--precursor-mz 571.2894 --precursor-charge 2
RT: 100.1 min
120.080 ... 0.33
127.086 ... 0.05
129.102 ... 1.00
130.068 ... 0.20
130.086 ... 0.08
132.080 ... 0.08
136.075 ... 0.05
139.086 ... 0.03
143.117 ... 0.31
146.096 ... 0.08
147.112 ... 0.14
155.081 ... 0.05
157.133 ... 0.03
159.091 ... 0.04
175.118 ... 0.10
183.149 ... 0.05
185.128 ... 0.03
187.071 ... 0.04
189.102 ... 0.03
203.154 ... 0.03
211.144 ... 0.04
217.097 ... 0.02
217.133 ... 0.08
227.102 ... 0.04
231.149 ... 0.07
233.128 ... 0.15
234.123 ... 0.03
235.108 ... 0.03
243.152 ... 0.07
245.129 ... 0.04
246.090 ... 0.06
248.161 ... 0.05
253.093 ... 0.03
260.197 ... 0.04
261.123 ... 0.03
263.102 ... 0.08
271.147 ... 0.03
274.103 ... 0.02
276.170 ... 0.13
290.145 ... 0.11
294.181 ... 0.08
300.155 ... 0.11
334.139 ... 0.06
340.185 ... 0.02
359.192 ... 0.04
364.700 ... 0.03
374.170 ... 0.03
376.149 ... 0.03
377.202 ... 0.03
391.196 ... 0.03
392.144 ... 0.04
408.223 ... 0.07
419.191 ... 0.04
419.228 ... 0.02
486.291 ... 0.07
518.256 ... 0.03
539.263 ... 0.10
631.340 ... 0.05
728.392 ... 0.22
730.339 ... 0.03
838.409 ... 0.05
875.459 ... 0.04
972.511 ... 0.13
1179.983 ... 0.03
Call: (+57.02)-VFDAIMNFK (75%)
Measured neutral mass: 1140.564 Da
Ion assignments:
mz,ion
120.08,imm. F
129.10,a1
130.09,y1-NH3
147.11,y1
276.17,a2
294.18,y2
300.16,internal DAI
334.14,internal FDA
391.20,a3
408.22,y3
419.19,b3
539.26,y4
838.41,y7

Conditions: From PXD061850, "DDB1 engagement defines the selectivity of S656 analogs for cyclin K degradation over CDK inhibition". The sample comes from Homo sapiens. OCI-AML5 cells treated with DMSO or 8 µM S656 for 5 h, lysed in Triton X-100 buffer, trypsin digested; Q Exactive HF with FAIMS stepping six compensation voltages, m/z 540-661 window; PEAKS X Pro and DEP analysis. Experimental condition: strain: OCI-AML5; material: cells. Digested with trypsin. MS2 spectra: HCD, acquired on Q Exactive HF.